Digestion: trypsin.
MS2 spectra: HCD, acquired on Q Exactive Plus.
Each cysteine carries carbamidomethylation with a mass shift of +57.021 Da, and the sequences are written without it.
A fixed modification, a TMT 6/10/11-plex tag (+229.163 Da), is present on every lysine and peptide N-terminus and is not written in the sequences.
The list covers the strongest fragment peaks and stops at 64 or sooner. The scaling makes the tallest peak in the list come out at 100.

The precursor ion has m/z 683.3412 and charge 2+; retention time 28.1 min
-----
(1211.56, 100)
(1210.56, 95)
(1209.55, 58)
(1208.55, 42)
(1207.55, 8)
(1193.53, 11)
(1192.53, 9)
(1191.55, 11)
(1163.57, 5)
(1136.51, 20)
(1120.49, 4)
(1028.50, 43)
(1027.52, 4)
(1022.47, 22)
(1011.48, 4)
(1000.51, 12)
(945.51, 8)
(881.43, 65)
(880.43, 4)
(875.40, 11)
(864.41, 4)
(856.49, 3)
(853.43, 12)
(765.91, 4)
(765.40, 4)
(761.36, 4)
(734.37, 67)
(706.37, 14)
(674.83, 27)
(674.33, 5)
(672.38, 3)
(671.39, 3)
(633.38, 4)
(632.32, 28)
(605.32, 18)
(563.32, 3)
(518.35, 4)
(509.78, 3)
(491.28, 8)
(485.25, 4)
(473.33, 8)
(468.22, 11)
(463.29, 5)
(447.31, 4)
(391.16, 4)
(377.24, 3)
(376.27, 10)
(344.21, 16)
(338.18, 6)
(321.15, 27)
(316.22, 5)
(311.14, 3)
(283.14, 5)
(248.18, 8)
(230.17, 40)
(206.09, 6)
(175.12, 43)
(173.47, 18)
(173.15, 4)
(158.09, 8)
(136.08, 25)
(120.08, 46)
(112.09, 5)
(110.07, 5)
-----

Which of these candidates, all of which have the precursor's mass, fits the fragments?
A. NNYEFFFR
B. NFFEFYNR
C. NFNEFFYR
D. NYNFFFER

Selected: C, NFNEFFYR. Ion types: b and y; matched: 4 for A, 6 for B, 13 for C and 4 for D.

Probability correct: 99%
Ions assigned: 734.37 b4; 881.43 b5; 120.08 immonium F; 1028.50 b6; 175.12 y1; 230.17 whole tag; 632.32 y4; 321.15 y2-NH3; 674.83 p-NH3++; 136.08 immonium Y; 1022.47 y7; 605.32 b3; 344.21 b1; 706.37 a4; 853.43 a5; 1000.51 a6; 875.40 y6; 468.22 y3-NH3; 158.09 y1-NH3; 491.28 b2; 338.18 y2; 283.14 int(FY-CO); 463.29 a2; 316.22 a1; 674.33 p-H2O++; 112.09 immonium R-NH3; 864.41 b5-NH3; 485.25 y3; 761.36 y5; 391.16 int(FNE); 1011.48 b6-NH3; 311.14 int(FY)